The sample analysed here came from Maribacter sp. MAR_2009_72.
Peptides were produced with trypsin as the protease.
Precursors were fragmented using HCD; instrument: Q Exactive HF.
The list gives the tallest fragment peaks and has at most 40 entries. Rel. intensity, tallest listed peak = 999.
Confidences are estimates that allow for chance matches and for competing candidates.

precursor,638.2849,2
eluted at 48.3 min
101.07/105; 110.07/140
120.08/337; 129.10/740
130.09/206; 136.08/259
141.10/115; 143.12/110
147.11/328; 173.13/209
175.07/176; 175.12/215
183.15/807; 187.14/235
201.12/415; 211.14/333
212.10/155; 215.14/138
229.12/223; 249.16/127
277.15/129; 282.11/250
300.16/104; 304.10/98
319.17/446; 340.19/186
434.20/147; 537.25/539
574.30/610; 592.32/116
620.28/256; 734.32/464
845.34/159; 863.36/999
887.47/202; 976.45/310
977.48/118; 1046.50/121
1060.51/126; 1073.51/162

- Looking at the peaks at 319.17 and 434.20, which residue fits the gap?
  Difference 115.03, in line with asparagine (N) with deamidation (residue mass 115.03).

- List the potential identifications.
  DSPIENWN[+0.9840]GSR
Match probability: 99%
Other possibilities: none found

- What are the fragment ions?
    175.07 a2
  175.12 y1
  282.11 b3-H2O
  319.17 y3
  340.19 int PIE
  434.20 y4
  537.25 y9^2+
  620.28 y5
  734.32 y6
  863.36 y7
  976.45 y8
  1073.51 y9

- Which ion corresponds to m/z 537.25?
  You are looking at y9^2+ at m/z 537.25, which corresponds to the last 9 residues (PIENWNGSR), charge 2+.

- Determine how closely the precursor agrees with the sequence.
  Taking 638.2836 as the calculated m/z, the error equals +2.0 ppm.